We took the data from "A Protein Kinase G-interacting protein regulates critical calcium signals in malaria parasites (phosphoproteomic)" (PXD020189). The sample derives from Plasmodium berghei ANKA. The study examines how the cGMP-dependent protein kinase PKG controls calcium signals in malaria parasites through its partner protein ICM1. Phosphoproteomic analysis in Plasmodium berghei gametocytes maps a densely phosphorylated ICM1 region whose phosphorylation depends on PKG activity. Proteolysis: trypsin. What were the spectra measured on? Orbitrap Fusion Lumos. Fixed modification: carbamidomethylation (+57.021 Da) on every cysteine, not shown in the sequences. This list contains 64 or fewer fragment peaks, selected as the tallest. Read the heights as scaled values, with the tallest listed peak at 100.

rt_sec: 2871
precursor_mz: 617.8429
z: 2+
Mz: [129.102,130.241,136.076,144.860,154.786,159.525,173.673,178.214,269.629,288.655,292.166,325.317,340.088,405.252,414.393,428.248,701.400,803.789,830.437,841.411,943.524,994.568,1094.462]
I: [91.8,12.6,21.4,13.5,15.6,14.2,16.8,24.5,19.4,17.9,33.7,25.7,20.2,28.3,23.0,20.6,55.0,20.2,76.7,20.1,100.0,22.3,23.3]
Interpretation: YKLEGLINER - very likely, 90%
Calculated mass: 1233.6717 Da; Mass error: -0.4 ppm; Matched intensity: 44%; Source protein: LCCL domain-containing protein (PBANKA_1319500, A0A509AWE4); Residues: 968-977; Protein's organism: Plasmodium berghei; Observed mass: 1233.671 Da
Peak assignments: 701.400 is y6, 830.437 is y7, 943.524 is y8, 292.166 is b2, 405.252 is b3, 136.076 is immonium Y